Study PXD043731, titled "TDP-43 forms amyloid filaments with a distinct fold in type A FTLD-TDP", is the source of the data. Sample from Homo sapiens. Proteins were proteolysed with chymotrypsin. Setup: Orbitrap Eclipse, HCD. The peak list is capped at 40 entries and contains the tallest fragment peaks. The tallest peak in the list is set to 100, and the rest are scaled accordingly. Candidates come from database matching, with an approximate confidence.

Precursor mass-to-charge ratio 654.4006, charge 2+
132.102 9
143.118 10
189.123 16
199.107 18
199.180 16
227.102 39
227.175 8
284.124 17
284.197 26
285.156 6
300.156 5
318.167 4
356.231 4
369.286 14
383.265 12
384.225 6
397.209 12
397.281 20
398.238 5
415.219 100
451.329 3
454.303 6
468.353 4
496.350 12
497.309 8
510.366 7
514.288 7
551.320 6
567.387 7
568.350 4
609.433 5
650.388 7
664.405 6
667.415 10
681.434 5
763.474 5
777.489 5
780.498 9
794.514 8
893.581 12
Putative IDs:
1. LIGIIVANVPEGL [99%]
Modifications: none; Molecular formula: C61H106N14O17; Precursor error: +0.5 ppm; Residues whose order the peaks leave open: A7-N8
Ion assignments: 132.102 y1; 189.123 y2; 199.107 int. PE-CO; 199.180 a2; 227.102 int. PE; 227.175 b2; 284.124 int. PEG; 284.197 b3; 285.156 int. VAN; 300.156 y3-H2O; 318.167 y3; 369.286 a4; 383.265 int. GIIV; 384.225 int. VANV; 397.209 y4-H2O; 397.281 b4; 398.238 int. IVAN; 415.219 y4; 510.366 b5; 514.288 y5; 609.433 b6; 777.489 b8-NH3; 794.514 b8; 893.581 b9